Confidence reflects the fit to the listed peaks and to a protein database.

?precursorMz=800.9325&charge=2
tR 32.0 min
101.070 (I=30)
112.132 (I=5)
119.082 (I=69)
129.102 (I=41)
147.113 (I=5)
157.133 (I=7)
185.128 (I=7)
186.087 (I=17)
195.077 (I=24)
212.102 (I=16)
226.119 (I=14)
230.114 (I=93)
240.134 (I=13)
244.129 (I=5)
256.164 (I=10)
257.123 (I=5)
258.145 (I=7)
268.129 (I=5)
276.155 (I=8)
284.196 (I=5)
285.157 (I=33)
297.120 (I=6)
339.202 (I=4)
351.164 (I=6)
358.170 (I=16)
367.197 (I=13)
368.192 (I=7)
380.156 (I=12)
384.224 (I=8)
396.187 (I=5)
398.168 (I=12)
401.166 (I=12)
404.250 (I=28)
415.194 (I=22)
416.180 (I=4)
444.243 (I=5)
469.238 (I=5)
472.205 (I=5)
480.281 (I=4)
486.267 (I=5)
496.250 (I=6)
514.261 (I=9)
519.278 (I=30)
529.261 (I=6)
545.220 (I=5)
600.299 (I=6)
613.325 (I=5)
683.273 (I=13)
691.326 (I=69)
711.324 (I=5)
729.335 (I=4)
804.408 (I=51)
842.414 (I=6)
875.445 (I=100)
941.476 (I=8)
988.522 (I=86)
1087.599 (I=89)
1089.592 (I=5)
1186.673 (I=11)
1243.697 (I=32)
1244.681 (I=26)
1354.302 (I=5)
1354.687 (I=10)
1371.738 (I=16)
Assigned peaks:
| m/z | ion |
|---|---|
| 101.07 | imm Q |
| 129.10 | y1-H2O |
| 147.11 | y1 |
| 157.13 | IA-CO internal |
| 185.13 | IA internal |
| 186.09 | QG internal |
| 212.10 | b2-H2O |
| 230.11 | b2 |
| 244.13 | DK internal |
| 256.16 | GVV internal |
| 257.12 | QQ internal |
| 258.15 | y2-H2O |
| 276.16 | y2 |
| 284.20 | VIA internal |
| 285.16 | QGV internal |
| 358.17 | b3 |
| 384.22 | QGVV internal |
| 398.17 | b4-NH3 |
| 401.17 | IGDD internal |
| 404.25 | y3 |
| 415.19 | b4 |
| 416.18 | GDDK internal |
| 486.27 | a5 |
| 496.25 | b5-H2O |
| 514.26 | b5 |
| 519.28 | y4 |
| 613.33 | b6 |
| 691.33 | y6 |
| 804.41 | y7 |
| 875.45 | y8 |
| 988.52 | y9 |
| 1087.60 | y10 |
| 1186.67 | y11 |
| 1243.70 | y12 |
| 1371.74 | y13 |
Top hit: TQQGVVIAIGDDKEK [firm, 99%]
PTMs: none | Molecular formula: C68H117N19O25 | Monoisotopic mass: 1599.8468 Da | Intensity explained: 75% | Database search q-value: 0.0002 | Neutral mass: 1599.850 Da | Order not shown by the fragments: T1-Q2, G10-D11

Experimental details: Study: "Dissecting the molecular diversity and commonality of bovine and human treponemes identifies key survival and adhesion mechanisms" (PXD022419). Recorded for this sample: organism: Treponema pedis; material: cell pellet. Digest: trypsin. The mass spectrometer was Q Exactive.